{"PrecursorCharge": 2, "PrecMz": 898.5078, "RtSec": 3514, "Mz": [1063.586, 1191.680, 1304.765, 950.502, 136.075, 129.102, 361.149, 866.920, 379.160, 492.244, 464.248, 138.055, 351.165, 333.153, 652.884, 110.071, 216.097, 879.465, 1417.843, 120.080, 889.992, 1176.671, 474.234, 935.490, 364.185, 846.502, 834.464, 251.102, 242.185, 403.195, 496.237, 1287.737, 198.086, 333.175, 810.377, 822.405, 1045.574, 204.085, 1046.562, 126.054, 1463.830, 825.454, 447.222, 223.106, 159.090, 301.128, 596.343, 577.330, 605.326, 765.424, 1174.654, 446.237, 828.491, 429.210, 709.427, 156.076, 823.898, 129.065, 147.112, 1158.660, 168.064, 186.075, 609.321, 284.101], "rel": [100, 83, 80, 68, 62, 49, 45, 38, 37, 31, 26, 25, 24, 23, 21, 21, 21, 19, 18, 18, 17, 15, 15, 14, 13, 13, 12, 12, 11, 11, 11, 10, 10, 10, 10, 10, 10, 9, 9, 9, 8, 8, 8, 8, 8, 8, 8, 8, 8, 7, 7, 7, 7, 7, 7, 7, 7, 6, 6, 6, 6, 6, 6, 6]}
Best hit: GASYILKLANRLYGEK
Posterior probability: 0.99
Modified residues: none
Elemental formula: C82H134N22O23
Error: +1.0 ppm
Backbone bonds with an ion: 13 of 15
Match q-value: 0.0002
Protein's organism: Homo sapiens
Observed mass: 1795.001 Da
Stretches of unproven order: G1-A2, G14-E15
Assignments: 129.065 (b2) | 129.102 (y1-H2O) | 136.075 (immonium Y) | 147.112 (y1) | 198.086 (b3-H2O) | 216.097 (b3) | 223.106 (internal SY-CO) | 242.185 (internal LK) | 251.102 (internal SY) | 333.175 (y3) | 351.165 (a4) | 361.149 (b4-H2O) | 364.185 (internal SYI) | 379.160 (b4) | 464.248 (a5) | 474.234 (b5-H2O) | 492.244 (b5) | 496.237 (y4) | 577.330 (a6) | 596.343 (y10++) | 605.326 (b6) | 609.321 (y5) | 652.884 (y11++) | 709.427 (y12++) | 765.424 (y6) | 825.454 (b15++) | 828.491 (b8-H2O) | 846.502 (b8) | 879.465 (y7) | 889.992 (parent-NH3++) | 950.502 (y8) | 1045.574 (y9-H2O) | 1046.562 (y9-NH3) | 1063.586 (y9) | 1174.654 (y10-NH3) | 1191.680 (y10) | 1287.737 (y11-NH3) | 1304.765 (y11) | 1417.843 (y12) | 1463.830 (b13)

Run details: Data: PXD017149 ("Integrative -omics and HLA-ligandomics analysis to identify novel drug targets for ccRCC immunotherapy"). The sample derives from Homo sapiens. The sample: material: tumor tissue; clinical group: clear cell renal cell carcinoma; extract: HLA class II peptides (Tü39 and L243 immunoprecipitation). Was there a digestion step? No, the peptides were measured without protease treatment. Instrument: LTQ Orbitrap (fragmentation by HCD).